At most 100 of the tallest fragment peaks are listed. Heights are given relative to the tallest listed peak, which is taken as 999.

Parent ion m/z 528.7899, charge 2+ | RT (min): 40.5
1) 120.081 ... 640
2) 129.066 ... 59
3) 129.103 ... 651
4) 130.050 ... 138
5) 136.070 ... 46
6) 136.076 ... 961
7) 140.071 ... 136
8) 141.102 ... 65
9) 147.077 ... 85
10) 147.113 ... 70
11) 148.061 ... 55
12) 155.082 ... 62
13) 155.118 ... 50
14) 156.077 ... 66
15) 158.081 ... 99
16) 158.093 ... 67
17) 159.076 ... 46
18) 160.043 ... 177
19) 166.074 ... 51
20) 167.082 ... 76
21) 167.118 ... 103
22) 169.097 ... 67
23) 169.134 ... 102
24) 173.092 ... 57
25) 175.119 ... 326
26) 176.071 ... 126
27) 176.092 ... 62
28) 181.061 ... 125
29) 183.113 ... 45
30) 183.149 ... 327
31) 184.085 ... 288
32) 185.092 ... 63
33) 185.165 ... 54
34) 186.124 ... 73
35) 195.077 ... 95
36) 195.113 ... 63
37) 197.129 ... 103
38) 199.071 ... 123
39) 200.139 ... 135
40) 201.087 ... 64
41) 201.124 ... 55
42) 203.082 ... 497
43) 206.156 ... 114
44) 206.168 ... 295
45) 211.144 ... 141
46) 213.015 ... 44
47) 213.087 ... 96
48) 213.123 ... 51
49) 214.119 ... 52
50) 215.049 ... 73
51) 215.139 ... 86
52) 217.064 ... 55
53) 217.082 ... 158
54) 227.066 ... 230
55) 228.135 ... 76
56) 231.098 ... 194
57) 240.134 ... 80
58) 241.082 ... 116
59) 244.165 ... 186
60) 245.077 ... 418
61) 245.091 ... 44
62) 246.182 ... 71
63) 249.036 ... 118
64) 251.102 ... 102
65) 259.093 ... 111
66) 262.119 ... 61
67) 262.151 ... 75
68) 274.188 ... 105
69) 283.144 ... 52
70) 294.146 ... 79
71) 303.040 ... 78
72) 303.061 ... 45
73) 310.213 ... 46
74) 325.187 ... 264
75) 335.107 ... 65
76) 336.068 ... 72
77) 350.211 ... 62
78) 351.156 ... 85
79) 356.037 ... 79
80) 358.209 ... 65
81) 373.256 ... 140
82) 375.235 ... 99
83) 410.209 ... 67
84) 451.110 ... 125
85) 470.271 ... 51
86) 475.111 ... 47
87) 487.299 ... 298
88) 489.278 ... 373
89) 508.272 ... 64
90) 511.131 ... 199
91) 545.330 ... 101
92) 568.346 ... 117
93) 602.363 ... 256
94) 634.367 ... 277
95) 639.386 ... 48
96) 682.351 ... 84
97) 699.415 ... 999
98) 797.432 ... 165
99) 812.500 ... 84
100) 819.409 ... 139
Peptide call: EDLPLNISR
Estimated probability: 0.95
Modifications: none | Chemical formula: C45H77N13O16 | Share of listed intensity explained: 24% | Backbone bonds with an ion: 7 of 8 | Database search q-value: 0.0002 | Observed mass: 1055.565 Da | Cleavage: one end was not made by the enzyme
Matched peaks:
  158.09 y1-NH3
  175.12 y1
  217.08 a2
  227.07 b2-H2O
  245.08 b2
  262.15 y2
  325.19 int PLN
  350.21 y6++
  358.21 y3-NH3
  375.24 y3
  489.28 y4
  602.36 y5
  699.42 y6
  812.50 y7

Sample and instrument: Organism(s): Homo sapiens. Conditions of this sample: material: organoid conditioned medium; treatment: forskolin; dose: 10 µM; time: 24 h secretion after 5 days differentiation; extract: 10 kDa filtrate, endogenous peptides. The digest was prepared with trypsin. Instrument and fragmentation method: Q Exactive HF, HCD.